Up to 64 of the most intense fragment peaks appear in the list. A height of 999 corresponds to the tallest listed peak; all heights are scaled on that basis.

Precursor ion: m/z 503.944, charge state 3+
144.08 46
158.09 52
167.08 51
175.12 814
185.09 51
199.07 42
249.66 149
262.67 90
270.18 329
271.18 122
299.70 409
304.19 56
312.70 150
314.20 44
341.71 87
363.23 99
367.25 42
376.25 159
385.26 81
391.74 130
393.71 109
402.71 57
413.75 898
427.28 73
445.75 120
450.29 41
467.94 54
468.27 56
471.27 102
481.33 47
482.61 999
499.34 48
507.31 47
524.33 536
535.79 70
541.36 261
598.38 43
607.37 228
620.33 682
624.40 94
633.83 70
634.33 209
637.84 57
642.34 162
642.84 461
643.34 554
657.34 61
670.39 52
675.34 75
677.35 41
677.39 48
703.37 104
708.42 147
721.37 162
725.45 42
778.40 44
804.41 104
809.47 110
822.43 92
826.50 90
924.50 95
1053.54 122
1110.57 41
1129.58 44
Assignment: [+304.2071]-AEDTTM[+15.9949]PIRR (99%)
PTMs: a TMTpro tag on the N-terminus and oxidation on M6 | Theoretical neutral mass: 1508.7942 Da | Backbone bonds with an ion: 6 of 9 | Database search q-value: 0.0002 | Protein's organism: Mus musculus | Neutral mass: 1508.810 Da | Order taken from the database: E2-D3, P7-R9
Ion assignments: 175.12 -> y1, 541.36 -> y4, 271.18 -> y4(2+), 445.75 -> y7(2+), 376.25 -> b1, 620.33 -> b3, 721.37 -> b4, 822.43 -> b5, 158.09 -> y1-17, 314.20 -> y2-17, 427.28 -> y3-17, 524.33 -> y4-17, 262.67 -> y4-17(2+), 624.40 -> y5-64, 725.45 -> y6-64, 826.50 -> y7-64, 413.75 -> y7-64(2+), 703.37 -> b4-18, 804.41 -> b5-18, 482.61 -> prec-64(3+), 367.25 -> internal PIR

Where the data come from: The sample was prepared from Mus musculus. The study examines how protein solubility in mouse cerebellum changes with age, profiling soluble and insoluble (insolubilome) tissue fractions. Samples were pooled in one 18-plex TMT set, and each run is one basic pH reverse phase fraction of that pooled mix. Experimental condition: run type: fraction series; material: cerebellum; fraction: 42. The protein sample was treated with trypsin for digestion. Spectra were recorded on Orbitrap Exploris 480 using HCD fragmentation.